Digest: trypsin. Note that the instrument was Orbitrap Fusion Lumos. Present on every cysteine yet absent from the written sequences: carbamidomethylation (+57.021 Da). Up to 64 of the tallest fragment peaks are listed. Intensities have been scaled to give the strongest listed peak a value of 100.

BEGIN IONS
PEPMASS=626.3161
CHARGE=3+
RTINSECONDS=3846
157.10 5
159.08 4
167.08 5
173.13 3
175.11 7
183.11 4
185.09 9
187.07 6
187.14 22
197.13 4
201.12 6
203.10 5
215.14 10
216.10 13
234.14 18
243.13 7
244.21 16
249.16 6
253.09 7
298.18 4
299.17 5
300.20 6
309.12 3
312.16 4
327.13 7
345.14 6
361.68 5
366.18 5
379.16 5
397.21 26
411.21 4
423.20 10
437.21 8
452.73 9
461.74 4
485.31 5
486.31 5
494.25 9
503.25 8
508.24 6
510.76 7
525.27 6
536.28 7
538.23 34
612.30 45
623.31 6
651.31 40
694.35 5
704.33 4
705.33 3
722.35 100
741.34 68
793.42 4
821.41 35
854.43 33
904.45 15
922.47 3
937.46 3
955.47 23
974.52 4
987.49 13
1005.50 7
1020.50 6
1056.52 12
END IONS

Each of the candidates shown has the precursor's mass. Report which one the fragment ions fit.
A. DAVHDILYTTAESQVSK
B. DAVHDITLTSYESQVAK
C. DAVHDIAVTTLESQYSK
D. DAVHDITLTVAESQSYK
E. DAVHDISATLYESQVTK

Answer: C, DAVHDIAVTTLESQYSK. Matched b and y ions by option: 5 for A, 4 for B, 18 for C, 8 for D and 5 for E.

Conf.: confident, 99%
Annotated peaks:
159.08: a2
173.13: VT-CO internal
175.11: TT-CO internal
183.11: VT-H2O internal
185.09: TT-H2O internal
187.07: b2
187.14: TL-CO internal
197.13: TL-H2O internal
201.12: VT internal
203.10: TT internal
215.14: TL internal
216.10: SQ internal
234.14: y2
243.13: LE internal
253.09: HD internal
327.13: ESQ-H2O internal
345.14: ESQ internal
361.68: b7 2+
366.18: HDI internal
379.16: SQY internal
397.21: y3
411.21: b8 2+
423.20: b4
437.21: HDIA internal
452.73: b9-H2O 2+
461.74: b9 2+
503.25: b10-H2O 2+
508.24: y4-NH3
525.27: y4
538.23: b5
612.30: y5
623.31: a6
651.31: b6
694.35: a7
704.33: b7-H2O
722.35: b7
741.34: y6
793.42: a8
821.41: b8
854.43: y7
904.45: b9-H2O
922.47: b9
937.46: y8-H2O
955.47: y8
1005.50: b10-H2O
1056.52: y9